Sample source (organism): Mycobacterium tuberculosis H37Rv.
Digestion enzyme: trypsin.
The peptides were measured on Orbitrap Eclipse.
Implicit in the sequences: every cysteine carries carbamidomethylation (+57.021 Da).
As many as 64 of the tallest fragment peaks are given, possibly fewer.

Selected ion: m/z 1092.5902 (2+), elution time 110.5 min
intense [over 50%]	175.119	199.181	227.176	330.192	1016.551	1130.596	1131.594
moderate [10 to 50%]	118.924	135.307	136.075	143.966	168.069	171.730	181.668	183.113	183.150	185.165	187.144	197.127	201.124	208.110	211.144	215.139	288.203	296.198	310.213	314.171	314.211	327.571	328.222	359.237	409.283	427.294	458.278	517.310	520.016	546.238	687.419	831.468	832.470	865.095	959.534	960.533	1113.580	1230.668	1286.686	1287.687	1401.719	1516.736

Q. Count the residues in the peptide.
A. The peptide has 23 residues.

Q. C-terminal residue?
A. R = arginine.

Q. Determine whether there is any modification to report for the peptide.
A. The answer is no.

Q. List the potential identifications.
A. LLVTLEDNGVNGGAGSAVSAALR
Confidence: high, 98%

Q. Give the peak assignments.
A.
m/z 175.119: y1
m/z 288.203: y2
m/z 359.237: y3
m/z 517.310: y5
m/z 687.419: y7
m/z 831.468: y9
m/z 959.534: y11
m/z 1016.551: y12
m/z 1130.596: y13
m/z 1286.686: y15
m/z 227.176: b2
m/z 427.294: b4
m/z 1113.580: y13-NH3
m/z 409.283: b4-H2O
m/z 199.181: a2
m/z 183.113: internal VT-H2O
m/z 187.144: internal TL-CO
m/z 201.124: internal VT
m/z 215.139: internal TL
m/z 296.198: internal LVT-H2O
m/z 314.211: internal LVT
m/z 1287.687: y15 isotope

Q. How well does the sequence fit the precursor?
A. Error in ppm: +5.1 (calculated m/z 1092.5846).

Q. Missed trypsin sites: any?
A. No.

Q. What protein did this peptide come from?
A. 1-deoxy-D-xylulose-5-phosphate synthase (dxs, P9WNS3), residues 553 to 575.